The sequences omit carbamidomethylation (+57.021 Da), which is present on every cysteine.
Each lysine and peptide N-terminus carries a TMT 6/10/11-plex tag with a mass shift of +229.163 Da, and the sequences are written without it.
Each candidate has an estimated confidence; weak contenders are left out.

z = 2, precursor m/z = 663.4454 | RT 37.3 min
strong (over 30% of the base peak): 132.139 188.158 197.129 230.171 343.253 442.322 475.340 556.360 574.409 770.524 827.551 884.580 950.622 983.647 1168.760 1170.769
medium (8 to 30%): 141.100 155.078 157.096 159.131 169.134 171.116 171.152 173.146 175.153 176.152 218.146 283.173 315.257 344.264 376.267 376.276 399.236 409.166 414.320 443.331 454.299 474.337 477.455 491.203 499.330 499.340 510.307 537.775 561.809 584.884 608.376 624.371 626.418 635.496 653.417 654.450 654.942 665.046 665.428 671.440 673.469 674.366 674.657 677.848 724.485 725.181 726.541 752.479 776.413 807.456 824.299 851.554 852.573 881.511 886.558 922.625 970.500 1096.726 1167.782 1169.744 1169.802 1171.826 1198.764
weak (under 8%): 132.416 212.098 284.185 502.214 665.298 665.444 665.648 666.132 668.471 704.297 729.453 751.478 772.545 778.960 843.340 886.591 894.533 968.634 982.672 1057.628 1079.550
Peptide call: IVGGPVVVK (prob. 99%)
Modifications: only the fixed ones
Theoretical neutral mass: 1324.8848 Da
Precursor error: -6.4 ppm
Explained intensity: 40%
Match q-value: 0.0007
Precursor neutral mass: 1324.876 Da
Order not fixed by the main ion series: none
Annotation: y1 at 376.276, y2 at 475.340, y3 at 574.409, y4 at 673.469, y5 at 770.524, y6 at 827.551, y7 at 884.580, y8 at 983.647, b1 at 343.253, b2 at 442.322, b3 at 499.340, b4 at 556.360, b5 at 653.417, b6 at 752.479, b7 at 851.554, b8 at 950.622, a1 at 315.257, a2 at 414.320, a6 at 724.485, a8 at 922.625, precursor-H2O++ at 654.450, precursor-NH3++ at 654.942, tag ion at 230.171

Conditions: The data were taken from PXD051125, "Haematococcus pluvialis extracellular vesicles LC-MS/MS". Sample details: organism: Haematococcus pluvialis; material: extracellular vesicles from culture medium; treatment: high light (350 µmol/m2/s) and sodium acetate (45 mM) stress; extract: exosome protein extraction kit, tryptic peptides; method: TMT labelling, HPLC fractionation, LC-MS/MS. The enzyme used for digestion was trypsin.